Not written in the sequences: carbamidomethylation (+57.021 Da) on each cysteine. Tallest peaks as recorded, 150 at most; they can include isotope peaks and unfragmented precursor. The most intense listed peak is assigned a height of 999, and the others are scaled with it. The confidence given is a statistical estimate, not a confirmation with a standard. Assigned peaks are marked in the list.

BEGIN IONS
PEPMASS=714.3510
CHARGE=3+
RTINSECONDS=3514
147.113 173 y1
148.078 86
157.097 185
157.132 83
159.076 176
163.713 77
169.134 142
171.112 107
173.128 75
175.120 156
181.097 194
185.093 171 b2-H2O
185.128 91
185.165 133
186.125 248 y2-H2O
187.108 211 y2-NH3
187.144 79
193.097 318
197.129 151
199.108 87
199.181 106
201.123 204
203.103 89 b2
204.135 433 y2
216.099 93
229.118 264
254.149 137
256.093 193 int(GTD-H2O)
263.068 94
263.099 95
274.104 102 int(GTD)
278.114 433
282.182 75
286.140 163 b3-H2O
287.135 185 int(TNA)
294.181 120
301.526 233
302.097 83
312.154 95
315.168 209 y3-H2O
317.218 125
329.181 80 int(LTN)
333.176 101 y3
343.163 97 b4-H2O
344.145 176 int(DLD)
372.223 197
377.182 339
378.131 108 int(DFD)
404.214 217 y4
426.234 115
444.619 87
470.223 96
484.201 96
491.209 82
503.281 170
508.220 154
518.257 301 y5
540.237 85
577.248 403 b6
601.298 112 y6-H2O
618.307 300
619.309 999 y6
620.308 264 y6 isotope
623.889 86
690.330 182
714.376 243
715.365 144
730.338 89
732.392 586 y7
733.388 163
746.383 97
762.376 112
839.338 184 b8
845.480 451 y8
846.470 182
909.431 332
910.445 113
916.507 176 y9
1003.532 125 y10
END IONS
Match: TTTGTDFDLDASALLTNAEGK (0.99)
PTMs: none; Molecular formula: C90H145N23O37; Backbone bonds with an ion: 13 of 20; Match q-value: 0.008; Precursor neutral mass: 2140.031 Da; Order taken from the database: T3-D6, F7-D8, L9-A11

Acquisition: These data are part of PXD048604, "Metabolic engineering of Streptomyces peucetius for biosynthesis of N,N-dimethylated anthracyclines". Species sampled: Streptomyces peucetius subsp. caesius. The protease here was trypsin. Tandem mass spectra were obtained on Q Exactive HF by means of HCD fragmentation.